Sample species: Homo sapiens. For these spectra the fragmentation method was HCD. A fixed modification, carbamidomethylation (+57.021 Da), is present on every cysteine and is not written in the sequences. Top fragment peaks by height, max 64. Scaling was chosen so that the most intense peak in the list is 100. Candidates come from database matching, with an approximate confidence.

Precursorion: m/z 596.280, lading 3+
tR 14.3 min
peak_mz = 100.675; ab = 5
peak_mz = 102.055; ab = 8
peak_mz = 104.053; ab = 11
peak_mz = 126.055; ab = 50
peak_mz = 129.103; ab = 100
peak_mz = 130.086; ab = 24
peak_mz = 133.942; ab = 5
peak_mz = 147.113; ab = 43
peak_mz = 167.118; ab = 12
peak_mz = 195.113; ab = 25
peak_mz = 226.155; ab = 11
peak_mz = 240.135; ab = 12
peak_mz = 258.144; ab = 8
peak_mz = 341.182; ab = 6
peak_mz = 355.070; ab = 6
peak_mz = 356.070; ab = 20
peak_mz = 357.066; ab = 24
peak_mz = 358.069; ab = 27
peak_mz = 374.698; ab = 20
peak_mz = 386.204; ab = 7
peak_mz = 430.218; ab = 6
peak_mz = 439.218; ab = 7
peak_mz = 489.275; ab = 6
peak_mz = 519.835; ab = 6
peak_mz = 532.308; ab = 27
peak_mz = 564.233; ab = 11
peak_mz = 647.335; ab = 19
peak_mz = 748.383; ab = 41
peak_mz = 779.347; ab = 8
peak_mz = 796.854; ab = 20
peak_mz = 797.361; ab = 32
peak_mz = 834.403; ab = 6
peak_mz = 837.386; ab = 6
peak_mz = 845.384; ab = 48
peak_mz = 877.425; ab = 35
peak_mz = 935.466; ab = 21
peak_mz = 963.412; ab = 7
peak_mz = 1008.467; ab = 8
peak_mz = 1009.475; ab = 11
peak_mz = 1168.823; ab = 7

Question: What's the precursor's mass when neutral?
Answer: The m/z less the proton mass (1.00728), all multiplied by 3, is 1785.818 Da.

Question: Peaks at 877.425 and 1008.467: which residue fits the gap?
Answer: Between the peaks lies a gap of 131.042, matching methionine (M), for which the residue mass is 131.040.

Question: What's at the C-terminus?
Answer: K (lysine).

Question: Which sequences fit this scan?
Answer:
1) PPPKDDEMETDKQEK: high, 99%

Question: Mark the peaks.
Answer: y1-18 129.103, y14^2+ 845.384, y1 147.113, y6 748.383, y7 877.425, y13^2+ M+1 797.361, y4 532.308, b2 195.113, y1-17 130.086, y13^2+ 796.854, y6^2+ 374.698, y5 647.335, a2 167.118, int(PK) 226.155, M immonium 104.053, E immonium 102.055, y8 1008.467, y2-18 258.144, y7^2+ 439.218, y3-18 386.204, int(PKD) 341.182

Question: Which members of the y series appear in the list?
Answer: y1, y4, y5, y6, y7, y8, y13 and y14.

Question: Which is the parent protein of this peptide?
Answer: Proteasome activator complex subunit 2 (PSME2, Q9UL46), residues 71 to 85.

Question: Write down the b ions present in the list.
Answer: b2.

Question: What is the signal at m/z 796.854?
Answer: The peak at m/z 796.854 comes from y13^2+, that is, the last 13 residues (PKDDEMETDKQEK), charge 2+.